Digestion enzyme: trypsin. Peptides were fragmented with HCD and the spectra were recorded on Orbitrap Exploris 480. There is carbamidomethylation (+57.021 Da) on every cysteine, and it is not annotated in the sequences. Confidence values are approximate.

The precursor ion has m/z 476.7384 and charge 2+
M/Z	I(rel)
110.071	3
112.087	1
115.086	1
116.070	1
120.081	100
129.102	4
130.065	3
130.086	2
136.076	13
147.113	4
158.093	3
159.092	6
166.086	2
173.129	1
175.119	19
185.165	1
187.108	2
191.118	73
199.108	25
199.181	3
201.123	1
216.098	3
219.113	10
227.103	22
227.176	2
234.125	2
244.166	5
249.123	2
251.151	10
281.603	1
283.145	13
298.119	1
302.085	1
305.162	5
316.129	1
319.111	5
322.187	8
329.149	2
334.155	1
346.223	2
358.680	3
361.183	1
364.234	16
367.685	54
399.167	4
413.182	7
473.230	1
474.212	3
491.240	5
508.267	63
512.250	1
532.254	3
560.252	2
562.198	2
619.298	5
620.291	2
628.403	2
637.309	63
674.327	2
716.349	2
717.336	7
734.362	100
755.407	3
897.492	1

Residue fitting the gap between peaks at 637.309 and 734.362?
The residue mass of proline (P) is 97.053, which matches the gap of 97.053.

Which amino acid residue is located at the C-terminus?
Residue: arginine (R).

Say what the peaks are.
175.12,y1
322.19,y2
508.27,y3
637.31,y4
734.36,y5
367.69,y5²⁺
219.11,b2
158.09,y1-NH3
305.16,y2-NH3
491.24,y3-NH3
619.30,y4-H2O
716.35,y5-H2O
717.34,y5-NH3
358.68,y5-H2O²⁺
191.12,a2
199.11,int PE-CO
227.10,int PE
298.12,int EW-H2O
316.13,int EW
334.16,int WF
413.18,int PEW
560.25,int FPEW
112.09,imm. R-NH3
120.08,imm. F
159.09,imm. W

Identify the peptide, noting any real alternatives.
AFPEWFR, probability 0.99

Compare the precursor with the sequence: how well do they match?
The error is +2.1 ppm relative to the theoretical m/z of 476.7374.

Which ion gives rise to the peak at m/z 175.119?
The ion observed at m/z 175.119 is y1. It represents the last residue (R), charge 1+.

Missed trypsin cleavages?
There are none.

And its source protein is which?
YbgC/FadM family acyl-CoA thioesterase (GQ588_05280, A0A857DFN7), residues 128 to 134.